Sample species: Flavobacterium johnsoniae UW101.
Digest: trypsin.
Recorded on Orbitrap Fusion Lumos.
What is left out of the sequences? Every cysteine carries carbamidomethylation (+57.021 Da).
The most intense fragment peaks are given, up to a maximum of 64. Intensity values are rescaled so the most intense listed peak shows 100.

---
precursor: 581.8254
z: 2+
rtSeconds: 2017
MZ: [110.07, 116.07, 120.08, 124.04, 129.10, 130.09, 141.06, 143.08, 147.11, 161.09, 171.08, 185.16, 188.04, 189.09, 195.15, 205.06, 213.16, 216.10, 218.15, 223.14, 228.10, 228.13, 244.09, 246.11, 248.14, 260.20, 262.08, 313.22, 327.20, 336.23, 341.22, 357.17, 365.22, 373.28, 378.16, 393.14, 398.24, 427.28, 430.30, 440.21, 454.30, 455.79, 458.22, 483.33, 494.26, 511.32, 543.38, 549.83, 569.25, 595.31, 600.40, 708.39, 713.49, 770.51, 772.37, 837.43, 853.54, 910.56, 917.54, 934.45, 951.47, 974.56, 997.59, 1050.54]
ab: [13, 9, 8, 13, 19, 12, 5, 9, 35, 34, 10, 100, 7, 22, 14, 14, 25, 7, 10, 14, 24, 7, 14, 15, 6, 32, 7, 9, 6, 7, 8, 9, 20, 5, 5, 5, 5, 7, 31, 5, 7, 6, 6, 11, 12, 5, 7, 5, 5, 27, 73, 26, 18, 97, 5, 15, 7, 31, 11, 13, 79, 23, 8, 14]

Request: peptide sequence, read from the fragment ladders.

The precursor at m/z 581.8254, charge 2+, has a neutral mass of 1161.636 Da.

y series, read from the C-terminus, beginning at water plus a proton (19.018):
y1 147.11: +128.09 = K
y2 260.20: +113.09 = L/I
y3 373.28: +113.08 = L/I
y4 430.30: +57.02 = G
y5 543.38: +113.08 = L/I
y6 600.40: +57.02 = G
y7 713.49: +113.09 = L/I
y8 770.51: +57.02 = G
y9 917.54: +147.03 = M(+15.99)
y10 974.56: +57.02 = G
Interval from the last y ion to the full peptide (MH+): 188.08 = a gap (could be S + T, in either order)

b fragments, read from the N-terminus, starting with one proton (1.007):
b2 189.09: +188.08 = a gap (could be S + T, in either order)
b3 246.11: +57.02 = G
b4 393.14: +147.03 = M(+15.99)

Together the steps give (188.08 Da)GM[+15.9949]GLGLGLLK, with each open stretch written as its mass. I and L are not distinguished.

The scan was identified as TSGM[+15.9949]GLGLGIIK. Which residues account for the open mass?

188.08 Da is TS, whose residues add up to 188.080.
Peptide mass: 1161.643 Da (calculated).

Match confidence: 99%
Assignments: 147.11 -> y1 | 260.20 -> y2 | 373.28 -> y3 | 430.30 -> y4 | 543.38 -> y5 | 600.40 -> y6 | 713.49 -> y7 | 770.51 -> y8 | 917.54 -> y9 | 974.56 -> y10 | 189.09 -> b2 | 246.11 -> b3 | 393.14 -> b4 | 129.10 -> y1-18 | 130.09 -> y1-17 | 853.54 -> y9-64 | 910.56 -> y10-64 | 171.08 -> b2-18 | 228.10 -> b3-18 | 772.37 -> b9-18 | 161.09 -> a2 | 549.83 -> parent-64(2+) | 205.06 -> int GM[+15.9949] | 228.13 -> int GLG | 262.08 -> int GM[+15.9949]G | 341.22 -> int GLGL